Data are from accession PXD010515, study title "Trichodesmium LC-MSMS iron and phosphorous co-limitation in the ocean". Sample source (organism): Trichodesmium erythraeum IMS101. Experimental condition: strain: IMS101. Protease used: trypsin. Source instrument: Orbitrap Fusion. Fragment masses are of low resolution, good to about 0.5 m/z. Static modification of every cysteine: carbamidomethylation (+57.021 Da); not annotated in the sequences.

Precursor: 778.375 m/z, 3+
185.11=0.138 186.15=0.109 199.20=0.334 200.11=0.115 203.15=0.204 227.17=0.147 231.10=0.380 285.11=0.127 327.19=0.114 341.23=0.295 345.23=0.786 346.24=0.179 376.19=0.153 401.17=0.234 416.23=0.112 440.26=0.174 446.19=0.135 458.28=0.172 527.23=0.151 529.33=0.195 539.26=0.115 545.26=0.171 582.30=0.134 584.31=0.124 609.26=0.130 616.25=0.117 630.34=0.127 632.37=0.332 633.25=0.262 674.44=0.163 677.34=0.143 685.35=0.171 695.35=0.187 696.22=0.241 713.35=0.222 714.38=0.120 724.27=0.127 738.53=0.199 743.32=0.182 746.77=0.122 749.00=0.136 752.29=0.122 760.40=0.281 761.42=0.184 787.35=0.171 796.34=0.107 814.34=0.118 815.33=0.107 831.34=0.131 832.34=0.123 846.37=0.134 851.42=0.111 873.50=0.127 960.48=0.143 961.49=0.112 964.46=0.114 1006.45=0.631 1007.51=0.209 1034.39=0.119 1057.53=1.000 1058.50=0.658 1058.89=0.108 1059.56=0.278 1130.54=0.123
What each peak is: 203.15 a2; 231.10 b2; 327.19 y3-H2O; 345.23 y3; 440.26 y4-H2O; 446.19 b4; 458.28 y4; 529.33 y10++; 545.26 y5; 616.25 a6; 632.37 y6; 760.40 y7; 787.35 b15++; 846.37 b8; 851.42 b16++; 873.50 y8; 960.48 y9; 961.49 y9 isotope; 1006.45 a10; 1034.39 b10; 1057.53 y10; 1058.50 y10 isotope
Putative IDs:
* TETNPTSDTSNQPSIQSSLPTK 0.99
Calculated monoisotopic mass: 2332.1030 Da
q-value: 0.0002